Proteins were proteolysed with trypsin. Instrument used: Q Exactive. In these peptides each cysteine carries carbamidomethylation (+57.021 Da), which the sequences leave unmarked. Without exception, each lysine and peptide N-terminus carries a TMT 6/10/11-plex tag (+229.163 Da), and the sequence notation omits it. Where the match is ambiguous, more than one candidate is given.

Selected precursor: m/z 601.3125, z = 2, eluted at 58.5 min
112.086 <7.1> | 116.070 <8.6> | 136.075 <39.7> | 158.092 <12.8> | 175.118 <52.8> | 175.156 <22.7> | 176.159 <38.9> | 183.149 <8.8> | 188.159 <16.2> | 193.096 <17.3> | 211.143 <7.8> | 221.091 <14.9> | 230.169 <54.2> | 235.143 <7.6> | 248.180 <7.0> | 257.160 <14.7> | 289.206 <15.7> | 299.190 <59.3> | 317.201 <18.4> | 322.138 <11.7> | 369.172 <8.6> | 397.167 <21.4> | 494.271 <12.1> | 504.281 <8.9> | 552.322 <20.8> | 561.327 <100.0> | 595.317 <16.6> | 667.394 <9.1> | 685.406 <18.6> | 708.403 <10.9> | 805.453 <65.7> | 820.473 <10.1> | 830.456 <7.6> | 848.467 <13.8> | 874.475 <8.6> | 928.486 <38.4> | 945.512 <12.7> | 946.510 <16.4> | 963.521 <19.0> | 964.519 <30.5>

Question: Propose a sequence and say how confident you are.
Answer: S(+79.97)PLTGYVR (near certain)

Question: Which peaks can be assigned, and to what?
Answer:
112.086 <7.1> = R-NH3 immonium | 116.070 <8.6> = none | 136.075 <39.7> = Y immonium | 158.092 <12.8> = y1-NH3 | 175.118 <52.8> = y1 | 175.156 <22.7> = none | 176.159 <38.9> = none | 183.149 <8.8> = none | 188.159 <16.2> = none | 193.096 <17.3> = none | 211.143 <7.8> = none | 221.091 <14.9> = none | 230.169 <54.2> = cleaved tag | 235.143 <7.6> = none | 248.180 <7.0> = none | 257.160 <14.7> = y2-NH3 | 289.206 <15.7> = none | 299.190 <59.3> = none | 317.201 <18.4> = none | 322.138 <11.7> = int. TGY | 369.172 <8.6> = a1 | 397.167 <21.4> = b1 | 494.271 <12.1> = y4 | 504.281 <8.9> = none | 552.322 <20.8> = parent-H3PO4^2 | 561.327 <100.0> = none | 595.317 <16.6> = y5 | 667.394 <9.1> = b5-H3PO4 | 685.406 <18.6> = none | 708.403 <10.9> = y6 | 805.453 <65.7> = y7 | 820.473 <10.1> = none | 830.456 <7.6> = b6-H3PO4 | 848.467 <13.8> = none | 874.475 <8.6> = none | 928.486 <38.4> = none | 945.512 <12.7> = none | 946.510 <16.4> = none | 963.521 <19.0> = none | 964.519 <30.5> = none

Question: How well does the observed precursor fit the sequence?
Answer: Taking 601.3126 as the calculated m/z, the error equals -0.2 ppm.

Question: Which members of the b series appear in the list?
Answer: b1.

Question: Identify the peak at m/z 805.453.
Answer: At m/z 805.453: y7, corresponding to the last 7 residues (PLTGYVR), charge 1+.